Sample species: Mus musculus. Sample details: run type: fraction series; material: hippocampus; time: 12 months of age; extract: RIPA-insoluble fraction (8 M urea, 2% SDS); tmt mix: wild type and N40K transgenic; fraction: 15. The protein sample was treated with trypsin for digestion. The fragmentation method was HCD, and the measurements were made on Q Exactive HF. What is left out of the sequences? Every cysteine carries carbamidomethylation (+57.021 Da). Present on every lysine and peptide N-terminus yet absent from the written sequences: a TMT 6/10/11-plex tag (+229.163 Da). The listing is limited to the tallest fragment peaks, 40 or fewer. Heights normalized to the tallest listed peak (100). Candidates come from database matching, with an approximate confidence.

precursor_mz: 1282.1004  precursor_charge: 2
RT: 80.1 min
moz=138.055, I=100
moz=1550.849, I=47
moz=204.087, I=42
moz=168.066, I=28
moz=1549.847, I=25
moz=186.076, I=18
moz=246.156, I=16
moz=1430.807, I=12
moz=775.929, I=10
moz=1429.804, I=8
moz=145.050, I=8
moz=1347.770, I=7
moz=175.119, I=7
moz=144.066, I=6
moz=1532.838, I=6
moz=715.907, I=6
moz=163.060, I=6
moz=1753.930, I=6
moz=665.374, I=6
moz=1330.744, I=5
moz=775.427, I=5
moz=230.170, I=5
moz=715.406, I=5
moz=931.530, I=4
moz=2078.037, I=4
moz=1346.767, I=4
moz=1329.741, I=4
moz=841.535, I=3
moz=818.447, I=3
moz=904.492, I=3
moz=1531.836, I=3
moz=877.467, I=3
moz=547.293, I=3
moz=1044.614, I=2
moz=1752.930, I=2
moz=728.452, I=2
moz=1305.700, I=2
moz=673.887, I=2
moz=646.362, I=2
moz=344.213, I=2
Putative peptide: N(HexNAc2Hex5)VTALLMEAR [90%]
Mods: an N-glycan of composition HexNAc2Hex5 on N1
Mass error: +1.7 ppm
Backbone bonds with an ion: 6 of 9
From protein: Glutamate receptor ionotropic, NMDA 1 (Grin1, P35438)
Position in protein: 203-212
Protein's organism: Mus musculus
Stretches of unproven order: T3-L5, M7-E8
Peak annotations:
- 138.055: oxonium HexNAc fragment
- 144.066: oxonium HexNAc fragment
- 168.066: oxonium HexNAc-2H2O
- 175.119: y1
- 186.076: oxonium HexNAc-H2O
- 204.087: oxonium HexNAc
- 230.170: intact tag
- 246.156: y2
- 344.213: b1
- 673.887: Y0²⁺
- 728.452: b5
- 775.427: Y1²⁺
- 841.535: b6
- 904.492: y8
- 1346.767: Y0
- 1549.847: Y1
- 1752.930: Y2